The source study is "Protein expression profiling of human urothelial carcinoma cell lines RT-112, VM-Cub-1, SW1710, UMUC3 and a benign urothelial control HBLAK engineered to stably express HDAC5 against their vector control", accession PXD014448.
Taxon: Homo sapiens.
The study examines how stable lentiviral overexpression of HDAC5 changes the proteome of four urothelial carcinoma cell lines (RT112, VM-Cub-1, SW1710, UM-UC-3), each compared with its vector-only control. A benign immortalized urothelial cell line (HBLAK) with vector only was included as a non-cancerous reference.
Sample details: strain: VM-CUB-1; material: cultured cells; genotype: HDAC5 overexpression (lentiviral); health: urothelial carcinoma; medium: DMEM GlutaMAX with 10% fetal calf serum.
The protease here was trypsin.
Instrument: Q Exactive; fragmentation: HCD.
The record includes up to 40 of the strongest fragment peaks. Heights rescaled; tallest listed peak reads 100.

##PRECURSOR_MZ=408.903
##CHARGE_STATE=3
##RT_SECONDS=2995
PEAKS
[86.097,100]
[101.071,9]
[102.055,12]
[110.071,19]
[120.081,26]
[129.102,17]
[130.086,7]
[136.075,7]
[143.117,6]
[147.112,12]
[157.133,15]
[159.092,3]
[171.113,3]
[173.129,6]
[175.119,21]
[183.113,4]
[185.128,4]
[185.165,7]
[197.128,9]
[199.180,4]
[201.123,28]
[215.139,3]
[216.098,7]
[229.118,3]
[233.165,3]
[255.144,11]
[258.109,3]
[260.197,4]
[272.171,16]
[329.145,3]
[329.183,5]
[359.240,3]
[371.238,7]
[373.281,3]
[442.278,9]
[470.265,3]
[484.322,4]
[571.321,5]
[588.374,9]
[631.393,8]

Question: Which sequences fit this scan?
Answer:
* LVQEALEAVPR	0.99

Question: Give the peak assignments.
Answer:
* 86.097 = immonium L/I
* 101.071 = immonium Q
* 102.055 = immonium E
* 143.117 = internal-AV-CO
* 157.133 = internal-AL-CO
* 171.113 = internal-AV
* 175.119 = y1
* 185.128 = internal-AL
* 185.165 = a2
* 197.128 = internal-VP
* 255.144 = y2-NH3
* 258.109 = internal-QE
* 272.171 = y2
* 329.145 = internal-QEA
* 371.238 = y3
* 442.278 = y4
* 470.265 = b4
* 571.321 = y5

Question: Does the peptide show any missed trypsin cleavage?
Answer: Missed sites: 0.

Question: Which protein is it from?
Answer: Periodic tryptophan protein 2 homolog (PWP2, Q15269), residues 774 to 784.

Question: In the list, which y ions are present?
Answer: y1, y2, y3, y4 and y5.